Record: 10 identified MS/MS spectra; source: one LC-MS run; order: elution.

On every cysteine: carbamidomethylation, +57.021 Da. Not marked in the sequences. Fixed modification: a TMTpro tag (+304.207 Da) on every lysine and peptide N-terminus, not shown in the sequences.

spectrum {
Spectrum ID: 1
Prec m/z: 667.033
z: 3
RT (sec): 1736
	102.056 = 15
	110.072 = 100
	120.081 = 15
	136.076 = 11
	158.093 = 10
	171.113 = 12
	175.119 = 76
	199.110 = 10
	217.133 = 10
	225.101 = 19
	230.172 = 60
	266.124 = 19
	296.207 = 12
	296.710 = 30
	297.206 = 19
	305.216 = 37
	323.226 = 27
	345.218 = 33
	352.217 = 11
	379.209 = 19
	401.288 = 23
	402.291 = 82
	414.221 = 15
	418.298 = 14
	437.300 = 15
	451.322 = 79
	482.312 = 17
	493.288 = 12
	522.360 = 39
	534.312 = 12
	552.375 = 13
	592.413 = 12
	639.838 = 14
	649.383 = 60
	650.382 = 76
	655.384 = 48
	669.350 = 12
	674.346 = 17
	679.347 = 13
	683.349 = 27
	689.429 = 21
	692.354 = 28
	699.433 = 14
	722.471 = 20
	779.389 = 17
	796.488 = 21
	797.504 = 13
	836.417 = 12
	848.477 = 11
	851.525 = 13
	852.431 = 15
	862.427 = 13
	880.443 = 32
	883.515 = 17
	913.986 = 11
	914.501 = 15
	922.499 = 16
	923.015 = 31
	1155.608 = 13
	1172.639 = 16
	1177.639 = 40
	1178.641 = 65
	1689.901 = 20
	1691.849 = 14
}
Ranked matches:
* SANDSTVHSPFTK	confident
Elemental formula: C75[13C]14H141N19[15N]4O28 | Matched intensity: 25%
What each peak is: imm H = 110.072 | imm F = 120.081 | cleaved tag = 305.216 | y1 = 451.322 | y2 = 552.375 | b4-H2O = 674.346 | b4 = 692.354 | y3 = 699.433 | b5 = 779.389 | y4 = 796.488 | b6-H2O = 862.427 | b6 = 880.443 | y5 = 883.515

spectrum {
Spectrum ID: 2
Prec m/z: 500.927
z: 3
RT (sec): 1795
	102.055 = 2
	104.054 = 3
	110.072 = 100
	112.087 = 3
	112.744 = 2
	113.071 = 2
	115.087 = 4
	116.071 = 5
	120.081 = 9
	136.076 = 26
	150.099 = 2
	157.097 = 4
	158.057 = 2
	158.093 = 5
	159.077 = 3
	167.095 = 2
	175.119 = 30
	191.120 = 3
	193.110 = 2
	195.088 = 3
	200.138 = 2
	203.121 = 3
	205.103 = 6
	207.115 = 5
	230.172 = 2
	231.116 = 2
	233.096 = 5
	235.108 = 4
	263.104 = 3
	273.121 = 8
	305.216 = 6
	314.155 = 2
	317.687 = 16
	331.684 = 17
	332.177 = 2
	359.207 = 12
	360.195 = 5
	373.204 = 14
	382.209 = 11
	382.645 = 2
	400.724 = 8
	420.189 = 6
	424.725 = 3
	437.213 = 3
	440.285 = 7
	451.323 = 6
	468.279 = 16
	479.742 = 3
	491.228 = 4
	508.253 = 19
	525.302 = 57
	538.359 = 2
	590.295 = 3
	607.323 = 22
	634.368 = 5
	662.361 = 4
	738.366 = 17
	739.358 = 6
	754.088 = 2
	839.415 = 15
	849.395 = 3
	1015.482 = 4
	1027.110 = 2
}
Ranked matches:
* YGHTMVAFDR	confident
Elemental formula: C61[13C]7H102N16[15N]2O18S | Matched intensity: 79%
What each peak is: imm M = 104.054 | imm H = 110.072 | imm R-NH3 = 112.087 | imm F = 120.081 | imm Y = 136.076 | y1-NH3 = 158.093 | GH-CO internal = 167.095 | y1 = 175.119 | GH internal = 195.088 | MV-CO internal = 203.121 | TM-CO internal = 205.103 | MV internal = 231.116 | TM internal = 233.096 | FD-CO internal = 235.108 | FD internal = 263.104 | y2-NH3 = 273.121 | cleaved tag = 305.216 | b3^2+ = 331.684 | b4-H2O^2+ = 373.204 | b4^2+ = 382.209 | y3-NH3 = 420.189 | y3 = 437.213 | a1 = 440.285 | b1 = 468.279 | y4-NH3 = 491.228 | y4 = 508.253 | b2 = 525.302 | y5-NH3 = 590.295 | y5 = 607.323 | a3 = 634.368 | b3 = 662.361 | y6 = 738.366 | y7 = 839.415 | y9-H2O = 1015.482

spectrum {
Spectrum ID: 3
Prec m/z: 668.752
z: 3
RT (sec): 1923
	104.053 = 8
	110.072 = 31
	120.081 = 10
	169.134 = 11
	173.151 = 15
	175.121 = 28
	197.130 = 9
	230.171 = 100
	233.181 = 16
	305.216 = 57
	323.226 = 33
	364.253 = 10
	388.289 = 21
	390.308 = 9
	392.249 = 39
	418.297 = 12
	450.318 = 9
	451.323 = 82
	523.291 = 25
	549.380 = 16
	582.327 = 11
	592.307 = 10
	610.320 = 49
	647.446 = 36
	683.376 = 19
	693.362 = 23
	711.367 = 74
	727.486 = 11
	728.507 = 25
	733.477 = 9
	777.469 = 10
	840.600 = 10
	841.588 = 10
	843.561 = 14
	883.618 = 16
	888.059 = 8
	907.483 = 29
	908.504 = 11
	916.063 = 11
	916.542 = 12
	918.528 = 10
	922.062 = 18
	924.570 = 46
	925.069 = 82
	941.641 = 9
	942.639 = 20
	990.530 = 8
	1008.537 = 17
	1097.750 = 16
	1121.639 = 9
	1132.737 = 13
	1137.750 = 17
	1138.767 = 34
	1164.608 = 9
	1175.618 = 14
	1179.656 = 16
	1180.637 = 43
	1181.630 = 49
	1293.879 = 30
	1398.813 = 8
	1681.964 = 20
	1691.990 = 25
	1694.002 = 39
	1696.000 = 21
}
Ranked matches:
* SMSTPVTLKK	confident
Elemental formula: C71[13C]21H161N15[15N]6O24S | Matched intensity: 40%
What each peak is: imm M = 104.053 | cleaved tag = 305.216 | a1 = 364.253 | b1 = 392.249 | y1 = 451.323 | b2 = 523.291 | y4^2+ = 549.380 | a3 = 582.327 | b3-H2O = 592.307 | b3 = 610.320 | y6^2+ = 647.446 | a4 = 683.376 | b4-H2O = 693.362 | b4 = 711.367 | b9^2+ = 777.469 | PVTLK internal = 843.561 | y2 = 883.618 | b6 = 907.483 | b7-H2O = 990.530 | b7 = 1008.537 | y4 = 1097.750 | b8 = 1121.639 | y6 = 1293.879

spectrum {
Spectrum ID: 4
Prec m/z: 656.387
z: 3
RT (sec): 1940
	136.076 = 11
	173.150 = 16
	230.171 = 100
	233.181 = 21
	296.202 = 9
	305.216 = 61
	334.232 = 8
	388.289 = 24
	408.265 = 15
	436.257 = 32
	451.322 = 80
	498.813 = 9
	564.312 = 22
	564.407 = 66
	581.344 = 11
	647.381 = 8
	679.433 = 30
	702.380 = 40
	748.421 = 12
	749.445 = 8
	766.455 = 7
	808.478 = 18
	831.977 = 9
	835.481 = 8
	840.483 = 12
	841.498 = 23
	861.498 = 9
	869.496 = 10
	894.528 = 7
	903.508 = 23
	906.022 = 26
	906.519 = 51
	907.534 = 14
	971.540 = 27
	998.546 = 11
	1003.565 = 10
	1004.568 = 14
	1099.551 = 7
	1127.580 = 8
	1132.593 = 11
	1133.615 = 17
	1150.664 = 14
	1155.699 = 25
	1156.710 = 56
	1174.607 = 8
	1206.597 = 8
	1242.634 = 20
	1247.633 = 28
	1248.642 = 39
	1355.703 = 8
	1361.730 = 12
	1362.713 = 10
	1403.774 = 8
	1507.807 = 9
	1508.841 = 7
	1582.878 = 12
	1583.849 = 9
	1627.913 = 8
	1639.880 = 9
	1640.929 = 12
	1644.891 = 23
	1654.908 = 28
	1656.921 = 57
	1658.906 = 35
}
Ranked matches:
* MQKYEDIK	confident
Elemental formula: C70[13C]21H150N14[15N]6O24S | Matched intensity: 31%
What each peak is: imm Y = 136.076 | cleaved tag = 305.216 | a1 = 408.265 | b1 = 436.257 | y1 = 451.322 | b3^2+ = 498.813 | b2 = 564.312 | y2 = 564.407 | y3 = 679.433 | b6^2+ = 702.380 | y7^2+ = 766.455 | y4 = 808.478 | y5 = 971.540

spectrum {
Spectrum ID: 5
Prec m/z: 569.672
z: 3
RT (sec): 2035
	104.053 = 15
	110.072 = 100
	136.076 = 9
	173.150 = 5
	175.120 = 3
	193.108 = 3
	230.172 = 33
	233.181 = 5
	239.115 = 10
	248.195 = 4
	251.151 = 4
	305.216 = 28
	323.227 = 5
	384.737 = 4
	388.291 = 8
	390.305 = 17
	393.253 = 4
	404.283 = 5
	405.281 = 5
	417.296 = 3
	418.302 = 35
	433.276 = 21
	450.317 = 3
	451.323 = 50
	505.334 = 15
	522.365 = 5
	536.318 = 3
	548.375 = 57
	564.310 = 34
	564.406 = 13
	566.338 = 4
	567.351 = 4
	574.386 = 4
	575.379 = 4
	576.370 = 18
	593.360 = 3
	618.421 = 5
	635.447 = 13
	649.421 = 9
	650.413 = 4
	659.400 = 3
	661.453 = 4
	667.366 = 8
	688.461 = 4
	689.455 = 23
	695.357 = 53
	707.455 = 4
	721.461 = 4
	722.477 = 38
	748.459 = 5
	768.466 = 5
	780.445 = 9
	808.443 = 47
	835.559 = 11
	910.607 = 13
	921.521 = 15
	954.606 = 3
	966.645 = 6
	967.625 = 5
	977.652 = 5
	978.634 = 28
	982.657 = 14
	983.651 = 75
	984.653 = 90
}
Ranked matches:
* QMMLIHTPK	confident
Elemental formula: C64[13C]14H133N15[15N]4O18S2 | Matched intensity: 42%
What each peak is: imm M = 104.053 | imm H = 110.072 | HT internal = 239.115 | IH internal = 251.151 | cleaved tag = 305.216 | y4-H2O^2+ = 384.737 | a1 = 405.281 | b1 = 433.276 | y1 = 451.323 | a2 = 536.318 | y2 = 548.375 | y3 = 649.421 | a3 = 667.366 | b3 = 695.357 | y4-H2O = 768.466 | a4 = 780.445 | b4 = 808.443 | b5 = 921.521

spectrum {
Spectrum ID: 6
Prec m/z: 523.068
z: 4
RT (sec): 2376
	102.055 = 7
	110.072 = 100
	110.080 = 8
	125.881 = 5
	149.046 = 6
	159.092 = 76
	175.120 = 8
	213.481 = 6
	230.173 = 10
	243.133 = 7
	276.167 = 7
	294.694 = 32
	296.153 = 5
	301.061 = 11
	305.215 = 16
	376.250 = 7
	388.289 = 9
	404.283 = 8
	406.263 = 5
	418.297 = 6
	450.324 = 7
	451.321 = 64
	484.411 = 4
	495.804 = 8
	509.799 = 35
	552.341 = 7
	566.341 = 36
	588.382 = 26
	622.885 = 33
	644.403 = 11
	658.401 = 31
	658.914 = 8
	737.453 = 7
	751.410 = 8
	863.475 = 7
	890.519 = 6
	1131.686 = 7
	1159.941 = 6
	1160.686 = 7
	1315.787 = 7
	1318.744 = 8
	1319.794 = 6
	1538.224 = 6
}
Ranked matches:
* TVLRDEIIAWHK	confident
Elemental formula: C84[13C]14H159N21[15N]4O24 | Matched intensity: 69%
What each peak is: imm E = 102.055 | imm H = 110.072 | imm W = 159.092 | EI internal = 243.133 | y2^2+ = 294.694 | cleaved tag = 305.215 | b1 = 406.263 | y1 = 451.321 | b6^2+ = 509.799 | b7^2+ = 566.341 | y2 = 588.382 | b8^2+ = 622.885 | b9^2+ = 658.401 | b9 = 1315.787

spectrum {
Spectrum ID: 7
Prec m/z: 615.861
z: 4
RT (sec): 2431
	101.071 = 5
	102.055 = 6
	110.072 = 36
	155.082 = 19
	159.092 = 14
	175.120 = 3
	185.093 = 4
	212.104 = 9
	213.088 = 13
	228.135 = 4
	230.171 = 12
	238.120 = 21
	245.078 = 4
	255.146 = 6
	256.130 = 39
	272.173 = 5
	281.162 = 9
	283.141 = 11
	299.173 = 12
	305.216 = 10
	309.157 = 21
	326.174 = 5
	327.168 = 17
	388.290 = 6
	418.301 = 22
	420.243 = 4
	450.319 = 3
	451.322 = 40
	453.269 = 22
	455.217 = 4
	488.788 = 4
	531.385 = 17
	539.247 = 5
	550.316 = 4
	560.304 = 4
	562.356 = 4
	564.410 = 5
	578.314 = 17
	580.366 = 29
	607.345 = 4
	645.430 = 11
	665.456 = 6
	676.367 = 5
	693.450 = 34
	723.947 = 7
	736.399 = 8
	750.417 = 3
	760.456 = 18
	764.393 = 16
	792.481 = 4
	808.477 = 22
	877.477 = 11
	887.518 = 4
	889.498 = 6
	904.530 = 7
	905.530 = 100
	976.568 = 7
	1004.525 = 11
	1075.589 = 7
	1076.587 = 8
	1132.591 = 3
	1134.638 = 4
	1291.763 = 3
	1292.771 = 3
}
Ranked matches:
* DGTWLHSDKFTLK	confident
Elemental formula: C95[13C]21H181N21[15N]6O30 | Matched intensity: 23%
What each peak is: imm H = 110.072 | imm W = 159.092 | cleaved tag = 305.216 | b1 = 420.243 | y1 = 451.322 | a3 = 550.316 | b3-H2O = 560.304 | y2 = 564.410 | b3 = 578.314 | y3 = 665.456 | y7^2+ = 723.947 | a4 = 736.399 | b4 = 764.393 | y8^2+ = 792.481 | b5 = 877.477

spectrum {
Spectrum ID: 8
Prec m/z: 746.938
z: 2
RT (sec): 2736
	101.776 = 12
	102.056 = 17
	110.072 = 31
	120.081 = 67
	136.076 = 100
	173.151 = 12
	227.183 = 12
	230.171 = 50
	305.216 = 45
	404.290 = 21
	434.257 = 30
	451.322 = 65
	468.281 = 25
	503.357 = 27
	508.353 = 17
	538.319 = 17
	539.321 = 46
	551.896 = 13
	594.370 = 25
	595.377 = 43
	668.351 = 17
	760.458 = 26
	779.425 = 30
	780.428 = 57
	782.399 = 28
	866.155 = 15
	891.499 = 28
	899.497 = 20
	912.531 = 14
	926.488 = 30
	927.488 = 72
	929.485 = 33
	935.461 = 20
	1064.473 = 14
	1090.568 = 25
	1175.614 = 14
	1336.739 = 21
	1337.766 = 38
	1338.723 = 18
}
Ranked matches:
* EFSNFLK	confident
Elemental formula: C58[13C]14H111N11[15N]4O18 | Matched intensity: 26%
What each peak is: imm E = 102.056 | imm F = 120.081 | cleaved tag = 305.216 | b1 = 434.257 | y1 = 451.322 | b3 = 668.351 | b4 = 782.399 | y5 = 912.531 | b5 = 929.485

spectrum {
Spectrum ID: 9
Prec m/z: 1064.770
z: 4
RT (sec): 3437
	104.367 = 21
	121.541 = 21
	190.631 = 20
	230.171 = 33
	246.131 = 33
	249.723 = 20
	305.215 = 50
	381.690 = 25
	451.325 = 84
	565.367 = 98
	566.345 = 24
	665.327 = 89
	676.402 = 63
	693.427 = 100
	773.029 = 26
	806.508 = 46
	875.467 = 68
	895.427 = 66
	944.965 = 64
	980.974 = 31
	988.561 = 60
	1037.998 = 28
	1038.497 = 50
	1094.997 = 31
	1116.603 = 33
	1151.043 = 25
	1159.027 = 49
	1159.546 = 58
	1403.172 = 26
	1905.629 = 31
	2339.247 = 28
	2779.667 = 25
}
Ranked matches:
* ACEPIIQNFCHDVADNQIDSGDLMECLIQNK	fairly confident
Elemental formula: C167[13C]14H289N45[15N]4O60S4 | Matched intensity: 69%
What each peak is: cleaved tag = 305.215 | y1 = 451.325 | y2 = 565.367 | b3 = 665.327 | y3-NH3 = 676.402 | y3 = 693.427 | y4 = 806.508 | b5 = 875.467 | b12^2+ = 895.427 | b13^2+ = 944.965 | b6 = 988.561 | b15^2+ = 1037.998 | b15^2+ 13C = 1038.497 | b16^2+ = 1094.997 | b7 = 1116.603 | b17^2+ = 1159.027

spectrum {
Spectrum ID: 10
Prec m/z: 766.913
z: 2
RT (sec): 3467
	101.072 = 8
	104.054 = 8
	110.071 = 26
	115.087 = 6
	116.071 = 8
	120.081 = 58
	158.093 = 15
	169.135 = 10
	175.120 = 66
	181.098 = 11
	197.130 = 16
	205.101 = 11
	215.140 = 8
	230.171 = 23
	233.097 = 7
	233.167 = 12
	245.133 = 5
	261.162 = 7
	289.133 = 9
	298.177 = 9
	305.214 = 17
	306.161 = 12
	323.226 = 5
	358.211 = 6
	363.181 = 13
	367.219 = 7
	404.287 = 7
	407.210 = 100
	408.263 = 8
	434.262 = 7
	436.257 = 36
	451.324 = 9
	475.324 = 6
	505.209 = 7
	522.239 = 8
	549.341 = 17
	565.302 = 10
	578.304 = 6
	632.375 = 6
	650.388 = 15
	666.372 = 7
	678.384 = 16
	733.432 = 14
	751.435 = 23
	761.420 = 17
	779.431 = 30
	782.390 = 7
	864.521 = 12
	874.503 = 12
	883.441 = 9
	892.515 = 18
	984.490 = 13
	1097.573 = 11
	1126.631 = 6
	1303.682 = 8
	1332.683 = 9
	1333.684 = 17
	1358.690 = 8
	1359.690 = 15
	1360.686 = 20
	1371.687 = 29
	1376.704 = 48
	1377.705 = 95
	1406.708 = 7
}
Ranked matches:
* MITTLFDTMR	confident
Elemental formula: C61[13C]7H114N14[15N]2O19S2 | Matched intensity: 51%
What each peak is: imm M = 104.054 | imm F = 120.081 | y1-NH3 = 158.093 | y1 = 175.120 | IT-H2O internal = 197.130 | TM-CO internal = 205.101 | IT internal = 215.140 | TM internal = 233.097 | LF-CO internal = 233.167 | LF internal = 261.162 | y2-NH3 = 289.133 | cleaved tag = 305.214 | y2 = 306.161 | y3 = 407.210 | a1 = 408.263 | b1 = 436.257 | y4-NH3 = 505.209 | y4 = 522.239 | b2 = 549.341 | b3-H2O = 632.375 | b3 = 650.388 | b4-H2O = 733.432 | b4 = 751.435 | y6 = 782.390 | b5 = 864.521 | y7 = 883.441 | y8 = 984.490 | y9 = 1097.573 | b7 = 1126.631 | b9 = 1358.690

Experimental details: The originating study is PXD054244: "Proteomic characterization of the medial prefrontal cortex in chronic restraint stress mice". organism=Mus musculus. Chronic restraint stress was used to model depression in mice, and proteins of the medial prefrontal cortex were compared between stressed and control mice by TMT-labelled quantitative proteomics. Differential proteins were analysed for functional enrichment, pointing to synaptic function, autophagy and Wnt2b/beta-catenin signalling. The sample: material: medial prefrontal cortex. Proteins were cut into peptides with trypsin. Source instrument: Orbitrap Fusion Lumos.